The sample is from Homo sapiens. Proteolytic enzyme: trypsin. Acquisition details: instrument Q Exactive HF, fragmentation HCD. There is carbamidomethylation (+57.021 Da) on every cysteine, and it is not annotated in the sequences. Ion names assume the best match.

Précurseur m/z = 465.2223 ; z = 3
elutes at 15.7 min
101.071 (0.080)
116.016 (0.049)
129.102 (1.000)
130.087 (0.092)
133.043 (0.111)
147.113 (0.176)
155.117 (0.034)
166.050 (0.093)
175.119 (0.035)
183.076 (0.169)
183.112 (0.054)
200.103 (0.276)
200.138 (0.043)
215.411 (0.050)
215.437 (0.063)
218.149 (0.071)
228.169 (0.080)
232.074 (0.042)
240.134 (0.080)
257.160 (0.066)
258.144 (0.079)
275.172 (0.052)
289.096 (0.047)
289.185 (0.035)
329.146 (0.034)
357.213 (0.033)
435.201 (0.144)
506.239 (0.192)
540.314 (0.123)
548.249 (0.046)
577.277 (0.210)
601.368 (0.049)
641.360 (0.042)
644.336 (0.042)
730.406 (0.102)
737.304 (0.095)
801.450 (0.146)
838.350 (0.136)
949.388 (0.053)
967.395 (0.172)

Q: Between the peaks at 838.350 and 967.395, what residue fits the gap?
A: The observed gap, 129.045, agrees with the residue mass of glutamate (E), 129.043.

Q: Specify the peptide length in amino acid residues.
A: Residues: 12.

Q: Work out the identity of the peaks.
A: 147.113 [y1]; 275.172 [y2]; 435.201 [y3]; 506.239 [y4]; 577.277 [y5]; 737.304 [y6]; 838.350 [y7]; 967.395 [y8]; 548.249 [y9^2]; 200.103 [b2]; 129.102 [y1-H2O]; 130.087 [y1-NH3]; 257.160 [y2-H2O]; 258.144 [y2-NH3]; 949.388 [y8-H2O]; 183.076 [b2-NH3]; 228.169 [int(VK)]; 232.074 [int(CA)]; 289.096 [int(CQ)]; 357.213 [int(VKE)]; 101.071 [Q immonium]; 133.043 [C(cam) immonium]

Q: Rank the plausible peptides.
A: AQVKETCAACQK
Est. probability: 99%
Also possible: none found

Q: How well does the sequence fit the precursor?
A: The calculated m/z equals 465.2236; accordingly, the error equals -2.8 ppm.